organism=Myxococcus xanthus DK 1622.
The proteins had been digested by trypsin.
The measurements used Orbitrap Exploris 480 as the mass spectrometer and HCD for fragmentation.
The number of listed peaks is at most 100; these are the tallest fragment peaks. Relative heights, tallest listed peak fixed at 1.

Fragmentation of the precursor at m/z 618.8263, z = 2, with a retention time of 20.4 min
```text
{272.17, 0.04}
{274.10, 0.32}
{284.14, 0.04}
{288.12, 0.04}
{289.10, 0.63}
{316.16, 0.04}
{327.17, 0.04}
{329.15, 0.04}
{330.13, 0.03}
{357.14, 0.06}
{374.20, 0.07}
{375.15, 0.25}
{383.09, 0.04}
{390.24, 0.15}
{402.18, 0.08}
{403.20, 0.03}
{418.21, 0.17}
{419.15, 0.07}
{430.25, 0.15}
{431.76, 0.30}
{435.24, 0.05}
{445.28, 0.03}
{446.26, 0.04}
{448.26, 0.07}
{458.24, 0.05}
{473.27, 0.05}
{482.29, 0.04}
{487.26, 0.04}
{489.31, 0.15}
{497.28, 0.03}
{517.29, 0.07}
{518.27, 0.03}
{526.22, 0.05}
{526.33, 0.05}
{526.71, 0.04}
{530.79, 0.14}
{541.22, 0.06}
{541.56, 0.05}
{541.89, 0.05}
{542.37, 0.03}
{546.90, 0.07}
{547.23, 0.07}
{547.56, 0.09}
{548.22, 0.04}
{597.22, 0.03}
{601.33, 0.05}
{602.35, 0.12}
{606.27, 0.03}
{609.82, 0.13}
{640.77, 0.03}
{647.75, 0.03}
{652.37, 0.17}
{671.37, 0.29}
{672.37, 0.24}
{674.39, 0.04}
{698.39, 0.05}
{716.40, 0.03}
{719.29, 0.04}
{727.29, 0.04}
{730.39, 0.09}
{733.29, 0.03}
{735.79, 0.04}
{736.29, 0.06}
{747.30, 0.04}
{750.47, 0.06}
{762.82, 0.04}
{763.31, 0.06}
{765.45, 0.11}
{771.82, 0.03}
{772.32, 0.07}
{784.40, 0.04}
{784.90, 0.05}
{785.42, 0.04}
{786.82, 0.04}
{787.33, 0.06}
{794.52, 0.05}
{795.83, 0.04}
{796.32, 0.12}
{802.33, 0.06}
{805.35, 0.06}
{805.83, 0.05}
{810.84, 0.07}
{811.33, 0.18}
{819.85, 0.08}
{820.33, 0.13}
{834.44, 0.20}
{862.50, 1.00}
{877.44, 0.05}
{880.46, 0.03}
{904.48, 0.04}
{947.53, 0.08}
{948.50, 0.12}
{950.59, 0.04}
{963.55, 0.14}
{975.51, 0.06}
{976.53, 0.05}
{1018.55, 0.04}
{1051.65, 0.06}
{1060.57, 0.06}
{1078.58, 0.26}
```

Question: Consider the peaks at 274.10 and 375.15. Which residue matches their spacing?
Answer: The gap amounts to 101.05; the matching residue is threonine (T) at residue mass 101.05.

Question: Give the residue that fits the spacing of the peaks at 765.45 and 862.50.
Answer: The step is 97.05; proline (P) has residue mass 97.05 and matches it.

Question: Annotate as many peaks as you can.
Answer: 274.10 -> b3+, 288.12 -> internal ADT, 357.14 -> b4-H2O+, 375.15 -> b4+, 390.24 -> y4+, 431.76 -> y8++, 473.27 -> y9-H2O++, 482.29 -> y9++, 530.79 -> y10-H2O++, 609.82 -> precursor-H2O++, 652.37 -> y6+, 765.45 -> y7+, 862.50 -> y8+, 963.55 -> y9+, 1060.57 -> y10-H2O+, 1078.58 -> y10+

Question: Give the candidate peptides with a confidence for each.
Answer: SADTPLYVGSVK - 99%
Another precursor seems to contribute: C(+57.02)GALYPENLAK, charge 2, m/z 618.31; its peaks: 289.10 -> b3+, 402.18 -> b4+, 445.28 -> y4+, 671.37 -> y6+, 834.44 -> y7+, 947.53 -> y8+